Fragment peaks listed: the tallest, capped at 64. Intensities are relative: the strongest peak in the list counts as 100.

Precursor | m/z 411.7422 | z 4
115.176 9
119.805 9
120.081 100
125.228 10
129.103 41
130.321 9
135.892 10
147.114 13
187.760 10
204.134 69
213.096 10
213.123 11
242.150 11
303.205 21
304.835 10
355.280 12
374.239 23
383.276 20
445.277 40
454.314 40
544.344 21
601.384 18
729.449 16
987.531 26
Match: RLIAFQEEIVAAVGK, probability 0.99
Modified residues: none | Molecular formula: C75H126N20O21 | Error: -0.6 ppm | Share of listed intensity explained: 84% | Protein: Polyribonucleotide nucleotidyltransferase (pnp, P50849) | Protein positions: 214-228 | Protein's organism: Bacillus subtilis | Neutral mass: 1642.940 Da | Stretches of unproven order: R1-I3
Peak identities:
120.081,immonium F
129.103,y1-H2O
147.114,y1
204.134,y2
242.150,internal VAA
303.205,y3
355.280,a3
374.239,y4
383.276,b3
445.277,y5
454.314,b4
544.344,y6
601.384,b5
729.449,b6
987.531,b8

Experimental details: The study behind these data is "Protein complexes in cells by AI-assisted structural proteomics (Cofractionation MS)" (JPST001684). Species: Bacillus subtilis subsp. subtilis str. 168. Experimental condition: strain: 168. Digestion: trypsin. The mass spectrometer used for acquisition was Q Exactive.